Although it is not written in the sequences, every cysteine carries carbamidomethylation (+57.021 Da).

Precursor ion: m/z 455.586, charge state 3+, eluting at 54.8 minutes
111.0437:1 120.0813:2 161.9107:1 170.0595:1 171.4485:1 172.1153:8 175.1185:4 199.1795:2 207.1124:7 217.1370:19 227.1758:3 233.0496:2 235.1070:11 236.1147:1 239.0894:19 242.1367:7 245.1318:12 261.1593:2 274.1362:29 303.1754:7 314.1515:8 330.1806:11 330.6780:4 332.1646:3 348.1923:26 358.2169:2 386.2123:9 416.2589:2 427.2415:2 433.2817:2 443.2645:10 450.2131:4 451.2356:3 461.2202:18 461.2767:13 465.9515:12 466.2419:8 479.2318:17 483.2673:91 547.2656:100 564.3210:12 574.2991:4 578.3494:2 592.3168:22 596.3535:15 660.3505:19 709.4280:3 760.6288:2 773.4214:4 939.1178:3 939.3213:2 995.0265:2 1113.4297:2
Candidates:
  MISFLILPM[Oxidation]QR 85%
  MLSFLILPM[Oxidation]QR 15%
The sequence fits with Ile and with Leu.
Calculated mass: 1363.7356 Da
Explained intensity: 83%
Cleavages seen: 9 of 10
Matched peaks under the best match:
m/z 547.2656: y4
m/z 483.2673: y4-64
m/z 274.1362: y4^2+
m/z 348.1923: internal ISF
m/z 592.3168: b5
m/z 217.1370: a2
m/z 660.3505: y5
m/z 461.2202: b4-18
m/z 479.2318: b4
m/z 596.3535: y5-64
m/z 461.2767: internal ISFL
m/z 245.1318: b2
m/z 564.3210: a5
m/z 330.1806: internal ISF-18
m/z 235.1070: internal SF
m/z 386.2123: y3-64
m/z 314.1515: b3-18
m/z 303.1754: y2
m/z 207.1124: internal SF-28
m/z 242.1367: y4-64^2+
m/z 175.1185: y1
m/z 330.6780: y5^2+
m/z 450.2131: y3
m/z 332.1646: b3
m/z 227.1758: internal LI
m/z 451.2356: a4
m/z 120.0813: F immonium
m/z 261.1593: internal FL
m/z 199.1795: internal LI-28

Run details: The specimen is from Homo sapiens. Which fragmentation method? HCD.